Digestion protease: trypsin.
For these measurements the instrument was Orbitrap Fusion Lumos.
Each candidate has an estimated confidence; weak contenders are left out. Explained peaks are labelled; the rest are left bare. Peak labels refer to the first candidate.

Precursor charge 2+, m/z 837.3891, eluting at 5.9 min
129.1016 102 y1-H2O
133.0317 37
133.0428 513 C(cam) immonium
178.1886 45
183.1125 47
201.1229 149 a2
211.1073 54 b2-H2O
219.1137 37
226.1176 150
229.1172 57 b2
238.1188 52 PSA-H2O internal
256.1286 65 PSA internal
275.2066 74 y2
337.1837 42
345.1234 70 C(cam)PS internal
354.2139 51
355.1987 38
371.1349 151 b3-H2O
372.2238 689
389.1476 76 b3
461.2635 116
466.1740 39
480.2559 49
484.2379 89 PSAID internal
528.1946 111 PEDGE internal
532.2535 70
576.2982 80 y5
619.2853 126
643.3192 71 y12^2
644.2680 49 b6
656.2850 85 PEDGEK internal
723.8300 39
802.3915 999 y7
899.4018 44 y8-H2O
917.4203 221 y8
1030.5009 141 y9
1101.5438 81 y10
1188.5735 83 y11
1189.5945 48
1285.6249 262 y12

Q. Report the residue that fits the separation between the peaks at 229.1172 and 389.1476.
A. That is a gap of 160.0304, so it matches cysteine (C) with carbamidomethylation (residue mass 160.0306).

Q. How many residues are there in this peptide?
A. Residues: 15.

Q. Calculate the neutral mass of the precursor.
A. 1672.764 Da, where the mass equals 2 times (m/z − 1.00728).

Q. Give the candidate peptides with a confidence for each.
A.
- EVC(cam)PSAIDPEDGEKK [0.99]

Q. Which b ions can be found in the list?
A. b2, b3 and b6.